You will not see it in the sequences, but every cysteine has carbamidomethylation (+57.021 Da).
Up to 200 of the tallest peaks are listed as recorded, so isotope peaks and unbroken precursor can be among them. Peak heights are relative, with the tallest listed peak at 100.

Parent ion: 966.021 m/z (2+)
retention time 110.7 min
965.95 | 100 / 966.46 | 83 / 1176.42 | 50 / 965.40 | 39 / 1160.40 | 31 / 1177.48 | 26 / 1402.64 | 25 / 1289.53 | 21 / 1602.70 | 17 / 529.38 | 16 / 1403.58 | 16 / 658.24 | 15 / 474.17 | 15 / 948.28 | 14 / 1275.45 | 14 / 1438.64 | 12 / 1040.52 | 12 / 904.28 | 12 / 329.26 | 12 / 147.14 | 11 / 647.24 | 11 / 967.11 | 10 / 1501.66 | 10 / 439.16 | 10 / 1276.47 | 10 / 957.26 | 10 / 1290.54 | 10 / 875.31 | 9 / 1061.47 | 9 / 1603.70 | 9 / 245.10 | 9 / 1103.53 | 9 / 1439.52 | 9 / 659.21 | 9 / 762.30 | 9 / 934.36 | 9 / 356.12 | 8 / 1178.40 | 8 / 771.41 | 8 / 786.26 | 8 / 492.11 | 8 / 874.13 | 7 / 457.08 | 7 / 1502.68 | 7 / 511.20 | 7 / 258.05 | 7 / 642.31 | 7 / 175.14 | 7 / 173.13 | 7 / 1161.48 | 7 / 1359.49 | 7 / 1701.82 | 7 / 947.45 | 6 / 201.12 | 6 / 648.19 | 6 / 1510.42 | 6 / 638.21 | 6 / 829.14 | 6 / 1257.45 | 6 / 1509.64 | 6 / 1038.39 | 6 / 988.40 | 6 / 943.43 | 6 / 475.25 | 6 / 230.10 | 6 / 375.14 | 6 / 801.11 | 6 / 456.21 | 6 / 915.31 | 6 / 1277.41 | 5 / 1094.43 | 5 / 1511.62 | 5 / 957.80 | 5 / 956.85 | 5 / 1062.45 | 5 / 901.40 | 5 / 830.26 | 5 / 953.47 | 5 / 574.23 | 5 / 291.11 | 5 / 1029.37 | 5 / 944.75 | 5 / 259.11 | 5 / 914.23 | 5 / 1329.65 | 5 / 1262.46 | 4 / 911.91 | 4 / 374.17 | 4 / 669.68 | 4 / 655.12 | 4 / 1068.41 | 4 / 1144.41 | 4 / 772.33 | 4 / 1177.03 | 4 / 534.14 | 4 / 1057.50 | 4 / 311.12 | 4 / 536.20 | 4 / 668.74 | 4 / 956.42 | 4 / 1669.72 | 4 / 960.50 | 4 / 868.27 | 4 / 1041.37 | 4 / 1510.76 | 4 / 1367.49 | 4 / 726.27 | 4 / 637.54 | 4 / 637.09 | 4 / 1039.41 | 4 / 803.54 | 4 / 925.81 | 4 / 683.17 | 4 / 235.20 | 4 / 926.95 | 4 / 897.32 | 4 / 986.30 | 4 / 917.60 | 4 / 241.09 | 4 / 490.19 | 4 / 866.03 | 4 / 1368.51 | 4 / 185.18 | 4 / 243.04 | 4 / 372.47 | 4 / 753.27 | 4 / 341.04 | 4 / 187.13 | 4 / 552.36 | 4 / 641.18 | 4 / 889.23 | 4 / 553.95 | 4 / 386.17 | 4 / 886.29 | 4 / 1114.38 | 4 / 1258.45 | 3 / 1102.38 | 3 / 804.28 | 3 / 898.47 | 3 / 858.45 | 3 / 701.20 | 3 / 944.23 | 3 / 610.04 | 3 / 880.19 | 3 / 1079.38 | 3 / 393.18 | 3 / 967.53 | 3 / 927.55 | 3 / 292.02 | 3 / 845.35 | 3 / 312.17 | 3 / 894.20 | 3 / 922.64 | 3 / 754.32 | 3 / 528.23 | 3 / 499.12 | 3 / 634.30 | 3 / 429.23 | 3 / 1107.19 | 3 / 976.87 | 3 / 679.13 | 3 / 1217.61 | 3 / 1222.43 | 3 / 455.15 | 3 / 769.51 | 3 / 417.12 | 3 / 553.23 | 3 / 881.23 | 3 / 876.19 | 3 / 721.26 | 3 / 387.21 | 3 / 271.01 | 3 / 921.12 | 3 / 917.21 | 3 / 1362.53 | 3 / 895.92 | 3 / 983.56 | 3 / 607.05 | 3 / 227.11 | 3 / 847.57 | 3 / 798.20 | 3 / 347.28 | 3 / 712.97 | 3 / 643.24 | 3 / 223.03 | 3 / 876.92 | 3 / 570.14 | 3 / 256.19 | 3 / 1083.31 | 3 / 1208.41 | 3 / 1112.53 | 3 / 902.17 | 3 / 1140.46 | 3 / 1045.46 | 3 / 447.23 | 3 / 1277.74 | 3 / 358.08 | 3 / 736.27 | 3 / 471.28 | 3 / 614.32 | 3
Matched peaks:
175.14 y1
647.24 y5
762.30 y6
875.31 y7
988.40 y8
1103.53 y9
1160.40 y10
1289.53 y11
1402.64 y12
1501.66 y13
1602.70 y14
1701.82 y15
230.10 b2
329.26 b3
529.38 b5
642.31 b6
771.41 b7
943.43 b9
311.12 b3-18
511.20 b5-18
614.32 a6
956.85 prec-18^2
643.24 b6 13C
772.33 b7 13C
876.19 y7 13C
944.23 b9 13C
1161.48 y10 13C
1290.54 y11 13C
1403.58 y12 13C
1502.68 y13 13C
1603.70 y14 13C
Leading candidate: TKVTVLEGDILDAQCLR - near certain, 99%
Monoisotopic mass: 1930.0194 Da
Backbone bonds with an ion: 12 of 16
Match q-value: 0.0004
Organism: Mus musculus
Neutral mass: 1930.027 Da

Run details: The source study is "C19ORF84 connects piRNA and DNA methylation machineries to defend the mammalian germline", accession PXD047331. The analysed material came from Mus musculus. The digesting enzyme was trypsin. Peptides were fragmented with HCD and the spectra were recorded on Orbitrap Fusion Lumos. MS2 resolution: low (0.5 m/z tolerance).